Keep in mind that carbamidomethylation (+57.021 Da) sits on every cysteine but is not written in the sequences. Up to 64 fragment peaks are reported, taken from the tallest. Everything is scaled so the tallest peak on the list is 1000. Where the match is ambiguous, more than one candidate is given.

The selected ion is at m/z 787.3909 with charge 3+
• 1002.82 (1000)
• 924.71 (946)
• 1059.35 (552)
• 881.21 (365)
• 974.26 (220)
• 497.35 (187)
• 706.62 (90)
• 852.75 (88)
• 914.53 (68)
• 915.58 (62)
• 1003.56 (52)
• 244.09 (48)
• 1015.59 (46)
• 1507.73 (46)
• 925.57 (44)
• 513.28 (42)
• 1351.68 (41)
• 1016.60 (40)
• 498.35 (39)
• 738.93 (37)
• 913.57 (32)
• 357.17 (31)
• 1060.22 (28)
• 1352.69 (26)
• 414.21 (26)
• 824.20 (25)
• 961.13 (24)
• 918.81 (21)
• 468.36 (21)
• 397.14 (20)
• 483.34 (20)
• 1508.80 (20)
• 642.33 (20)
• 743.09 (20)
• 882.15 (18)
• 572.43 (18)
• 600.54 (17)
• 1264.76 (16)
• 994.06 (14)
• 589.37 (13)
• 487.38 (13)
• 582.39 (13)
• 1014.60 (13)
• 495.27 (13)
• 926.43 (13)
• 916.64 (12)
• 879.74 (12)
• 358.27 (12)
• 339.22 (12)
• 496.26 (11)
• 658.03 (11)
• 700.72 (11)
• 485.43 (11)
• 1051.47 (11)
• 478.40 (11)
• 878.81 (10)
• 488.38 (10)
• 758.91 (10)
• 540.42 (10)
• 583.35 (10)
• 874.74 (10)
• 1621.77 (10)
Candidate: DQIGVSGGVASFVCQATGD[Methyl]PKPR
Certainty: 30%
Observed mass: 2359.151 Da
Ions assigned: 244.09 = b2, 357.17 = b3, 397.14 = b4-NH3, 414.21 = b4, 497.35 = y4, 498.35 = y4 13C, 513.28 = b5, 706.62 = y21+++, 738.93 = y13++, 824.20 = y15++, 852.75 = y16++, 881.21 = y17++, 924.71 = y18++, 974.26 = y19++, 1002.82 = y20++, 1059.35 = y21++

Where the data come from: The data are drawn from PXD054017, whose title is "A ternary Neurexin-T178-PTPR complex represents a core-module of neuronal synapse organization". The study covers Mus musculus and Rattus norvegicus. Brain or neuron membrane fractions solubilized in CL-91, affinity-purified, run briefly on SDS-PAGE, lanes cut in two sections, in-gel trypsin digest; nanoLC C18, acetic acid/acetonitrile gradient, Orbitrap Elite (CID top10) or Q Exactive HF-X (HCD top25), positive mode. Conditions of this sample: material: brain membrane fraction; treatment: affinity purification with anti-PTPRS; method: Orbitrap Elite, CID top10. The proteins were cleaved with trypsin. Fragmentation by CID. The fragment scans are low resolution (about ±0.5 m/z).